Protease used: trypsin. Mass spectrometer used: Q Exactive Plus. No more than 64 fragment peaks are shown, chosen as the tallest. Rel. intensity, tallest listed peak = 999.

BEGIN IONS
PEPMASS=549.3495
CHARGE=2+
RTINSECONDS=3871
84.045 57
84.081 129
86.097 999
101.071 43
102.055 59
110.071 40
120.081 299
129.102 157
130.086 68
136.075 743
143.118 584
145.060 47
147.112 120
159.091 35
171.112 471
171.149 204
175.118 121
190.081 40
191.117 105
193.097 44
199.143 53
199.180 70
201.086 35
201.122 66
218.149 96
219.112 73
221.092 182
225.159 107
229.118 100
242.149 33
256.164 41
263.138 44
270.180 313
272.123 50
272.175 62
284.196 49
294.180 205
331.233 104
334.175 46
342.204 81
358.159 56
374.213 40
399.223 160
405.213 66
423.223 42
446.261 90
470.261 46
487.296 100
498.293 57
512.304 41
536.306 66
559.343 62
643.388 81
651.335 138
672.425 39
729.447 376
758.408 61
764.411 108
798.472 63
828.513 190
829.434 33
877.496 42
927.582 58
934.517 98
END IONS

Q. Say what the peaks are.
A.
ion	m/z
y1	147.112
y2	218.149
y3	331.233
y4	446.261
y5	559.343
y6	672.425
y7	729.447
y8	828.513
y9	927.582
b2	171.112
b3	270.180
y1-H2O	129.102
y1-NH3	130.086
y2-NH3	201.122
a2	143.118
int VV-CO	171.149
int VV	199.143
int LD	229.118
int VVG	256.164
int GLL	284.196
int LLD	342.204
int GLLD	399.223
imm(K-NH3)	84.081
imm(L/I)	86.097

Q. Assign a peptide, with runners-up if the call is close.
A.
* GIVVGLLDIAK (prob. 0.99)